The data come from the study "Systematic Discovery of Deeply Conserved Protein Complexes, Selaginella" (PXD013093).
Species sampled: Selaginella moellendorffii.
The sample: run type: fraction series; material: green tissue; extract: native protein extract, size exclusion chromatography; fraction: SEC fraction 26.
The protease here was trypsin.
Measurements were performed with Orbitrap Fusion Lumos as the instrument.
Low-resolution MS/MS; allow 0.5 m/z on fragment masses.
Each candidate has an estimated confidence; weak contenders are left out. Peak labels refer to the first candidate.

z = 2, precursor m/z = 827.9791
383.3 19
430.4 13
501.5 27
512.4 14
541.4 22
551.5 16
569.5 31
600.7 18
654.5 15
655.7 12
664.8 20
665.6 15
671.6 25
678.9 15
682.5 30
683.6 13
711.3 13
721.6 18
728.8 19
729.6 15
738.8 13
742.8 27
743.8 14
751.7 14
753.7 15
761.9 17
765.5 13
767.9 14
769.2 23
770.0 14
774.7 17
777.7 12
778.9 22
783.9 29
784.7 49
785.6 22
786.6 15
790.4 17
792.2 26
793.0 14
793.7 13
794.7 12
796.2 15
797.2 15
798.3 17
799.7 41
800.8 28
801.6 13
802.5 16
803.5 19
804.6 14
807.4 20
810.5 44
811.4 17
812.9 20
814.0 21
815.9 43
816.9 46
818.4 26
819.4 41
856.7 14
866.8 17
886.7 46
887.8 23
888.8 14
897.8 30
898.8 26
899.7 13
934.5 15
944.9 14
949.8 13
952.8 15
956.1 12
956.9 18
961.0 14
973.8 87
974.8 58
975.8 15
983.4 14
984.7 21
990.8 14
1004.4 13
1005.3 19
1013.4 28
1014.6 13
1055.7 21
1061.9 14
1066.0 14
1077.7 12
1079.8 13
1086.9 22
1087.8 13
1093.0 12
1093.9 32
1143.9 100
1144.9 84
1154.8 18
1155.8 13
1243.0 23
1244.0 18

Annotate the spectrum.
430.4: y4 | 501.5: y5 +A | 671.6: y7 +AV | 799.7: y9 +GA | 886.7: y10 +S | 973.8: y11 +S | 1086.9: y12 +I | 1143.9: y13 +G | 1243.0: y14 +V | 512.4: b5 | 569.5: b6 +G | 856.7: b9 +ISS | 984.7: b11 +GA | 1055.7: b12 +A | 1154.8: b13 +V | 551.5: b6-H2O | 751.7: b8-H2O | 819.4: parent-H2O^2+ | 887.8: y10 isotope | 974.8: y11 isotope | 1087.8: y12 isotope | 1144.9: y13 isotope | 1155.8: b13 isotope | 1244.0: y14 isotope

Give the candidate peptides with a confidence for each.
1. EGLLVGISSGAAVAAAIR (high)

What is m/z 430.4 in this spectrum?
m/z 430.4: y4, the last 4 residues (AAIR), charge 1+.